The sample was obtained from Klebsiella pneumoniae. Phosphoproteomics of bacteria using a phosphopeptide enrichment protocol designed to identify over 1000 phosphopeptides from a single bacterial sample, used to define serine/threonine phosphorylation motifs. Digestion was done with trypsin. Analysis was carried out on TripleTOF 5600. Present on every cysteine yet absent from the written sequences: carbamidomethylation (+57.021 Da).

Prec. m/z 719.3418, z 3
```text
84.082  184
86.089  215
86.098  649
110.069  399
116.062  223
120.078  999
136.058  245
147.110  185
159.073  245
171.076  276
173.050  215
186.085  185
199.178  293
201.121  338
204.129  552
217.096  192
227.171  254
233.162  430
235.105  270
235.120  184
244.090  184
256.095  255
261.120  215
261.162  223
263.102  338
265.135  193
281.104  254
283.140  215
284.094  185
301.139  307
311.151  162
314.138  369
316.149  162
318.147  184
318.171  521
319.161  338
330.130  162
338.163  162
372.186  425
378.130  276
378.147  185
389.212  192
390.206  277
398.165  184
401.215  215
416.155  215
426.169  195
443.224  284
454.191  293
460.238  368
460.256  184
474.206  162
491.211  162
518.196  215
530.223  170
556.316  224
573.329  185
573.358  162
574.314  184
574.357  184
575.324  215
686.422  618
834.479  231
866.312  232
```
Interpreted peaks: 86.098 immonium L/I | 120.078 immonium F | 171.076 b(2)-H2O | 372.186 y(4)-NH3 | 378.130 internal-DFD | 389.212 y(4) | 443.224 y(5)-NH3 | 460.256 y(5) | 491.211 internal-DFDL | 556.316 y(6)-NH3 | 573.329 y(6) | 686.422 y(7) | 866.312 b(8)
Match: STDGQDFDLDASAFLLAANGK
Reliability: fairly high
Elemental formula: C93H142N24O35 | Explained intensity: 27% | Stretches of unproven order: S1-D8, L9-F14, A18-K21